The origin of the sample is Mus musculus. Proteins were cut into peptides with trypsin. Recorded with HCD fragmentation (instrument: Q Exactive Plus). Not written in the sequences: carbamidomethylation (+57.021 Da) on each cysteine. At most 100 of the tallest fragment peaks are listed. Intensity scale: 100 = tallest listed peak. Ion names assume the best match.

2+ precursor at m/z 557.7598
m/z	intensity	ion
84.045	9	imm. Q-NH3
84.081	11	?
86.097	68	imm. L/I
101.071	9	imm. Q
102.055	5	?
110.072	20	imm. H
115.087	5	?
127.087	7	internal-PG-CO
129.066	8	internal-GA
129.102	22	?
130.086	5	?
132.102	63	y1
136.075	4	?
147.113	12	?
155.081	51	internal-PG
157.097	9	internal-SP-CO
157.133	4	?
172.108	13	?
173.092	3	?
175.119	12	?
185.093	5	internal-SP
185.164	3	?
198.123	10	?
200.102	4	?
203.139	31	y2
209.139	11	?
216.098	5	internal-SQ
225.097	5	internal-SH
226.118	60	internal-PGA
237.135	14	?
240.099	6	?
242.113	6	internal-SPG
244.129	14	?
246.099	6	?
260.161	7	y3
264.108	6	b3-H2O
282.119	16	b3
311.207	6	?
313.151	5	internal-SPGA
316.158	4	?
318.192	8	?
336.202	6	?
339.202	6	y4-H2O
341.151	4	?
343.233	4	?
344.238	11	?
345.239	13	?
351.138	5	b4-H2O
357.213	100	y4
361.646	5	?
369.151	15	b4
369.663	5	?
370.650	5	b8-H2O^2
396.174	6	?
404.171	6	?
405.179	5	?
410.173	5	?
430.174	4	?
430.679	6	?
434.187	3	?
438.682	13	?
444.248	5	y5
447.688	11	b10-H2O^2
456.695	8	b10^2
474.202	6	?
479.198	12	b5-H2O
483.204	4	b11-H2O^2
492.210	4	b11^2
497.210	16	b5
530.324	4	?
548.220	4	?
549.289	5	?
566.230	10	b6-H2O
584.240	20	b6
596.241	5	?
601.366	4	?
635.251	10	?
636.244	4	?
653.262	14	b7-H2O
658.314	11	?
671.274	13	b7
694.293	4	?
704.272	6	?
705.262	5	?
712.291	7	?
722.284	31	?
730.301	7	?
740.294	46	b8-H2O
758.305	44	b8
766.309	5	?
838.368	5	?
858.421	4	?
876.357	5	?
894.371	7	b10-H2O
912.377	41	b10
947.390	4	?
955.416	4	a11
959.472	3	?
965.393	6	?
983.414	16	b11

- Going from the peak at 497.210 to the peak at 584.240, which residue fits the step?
  The gap amounts to 87.030; the matching residue is serine (S) at residue mass 87.032.

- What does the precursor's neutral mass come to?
  1113.505 Da, from (m/z − 1.00728) × 2.

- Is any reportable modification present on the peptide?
  No, there is none to report.

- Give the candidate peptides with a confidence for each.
  GSHSQSSSPGAL (confidence 99%)

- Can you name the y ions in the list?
  y1, y2, y3, y4 and y5.

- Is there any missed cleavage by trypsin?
  No site was missed.